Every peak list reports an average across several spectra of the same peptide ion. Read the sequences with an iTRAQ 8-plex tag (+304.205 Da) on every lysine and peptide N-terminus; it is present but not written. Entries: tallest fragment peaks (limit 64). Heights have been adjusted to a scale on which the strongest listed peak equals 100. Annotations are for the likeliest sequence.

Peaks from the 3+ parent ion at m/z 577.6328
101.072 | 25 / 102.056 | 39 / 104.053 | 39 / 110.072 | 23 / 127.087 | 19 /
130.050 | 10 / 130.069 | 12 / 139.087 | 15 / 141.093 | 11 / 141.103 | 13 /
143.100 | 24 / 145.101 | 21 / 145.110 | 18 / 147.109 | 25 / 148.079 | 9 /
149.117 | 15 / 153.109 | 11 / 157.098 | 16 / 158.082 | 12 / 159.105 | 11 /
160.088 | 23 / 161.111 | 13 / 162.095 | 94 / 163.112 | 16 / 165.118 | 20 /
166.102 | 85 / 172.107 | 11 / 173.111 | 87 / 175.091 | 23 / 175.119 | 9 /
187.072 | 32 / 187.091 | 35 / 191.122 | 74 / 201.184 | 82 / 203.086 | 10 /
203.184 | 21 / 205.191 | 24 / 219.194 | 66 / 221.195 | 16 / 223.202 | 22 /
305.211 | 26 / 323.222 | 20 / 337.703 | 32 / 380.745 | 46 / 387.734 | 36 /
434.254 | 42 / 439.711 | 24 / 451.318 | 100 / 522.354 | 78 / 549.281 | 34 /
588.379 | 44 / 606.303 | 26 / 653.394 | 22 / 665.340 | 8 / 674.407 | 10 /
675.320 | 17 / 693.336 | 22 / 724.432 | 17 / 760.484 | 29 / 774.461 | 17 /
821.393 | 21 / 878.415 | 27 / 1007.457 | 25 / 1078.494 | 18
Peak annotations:
y1 +K	451.318
y2 +A	522.354
y3 +M	653.394
y4 +A	724.432
b1 +E	434.254
b2 +D	549.281
b3 +G	606.303
b4 +S	693.336
b5 +Q	821.393
b6 +G	878.415
b7 +E	1007.457
b8 +A	1078.494
b4-H2O	675.320
a4	665.340
Q immonium	101.072
E immonium	102.056
M immonium	104.053
intact tag	305.211
Assignment: EDGSQGEAMAK 0.99
PTMs: only the fixed ones
Formula: C57[13C]14H119N19[15N]2O26S
Intensity explained: 31%
Cleavages seen: 10 of 10
Order taken from the database: none

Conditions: The sample was prepared from Escherichia coli. Fragmentation method: HCD.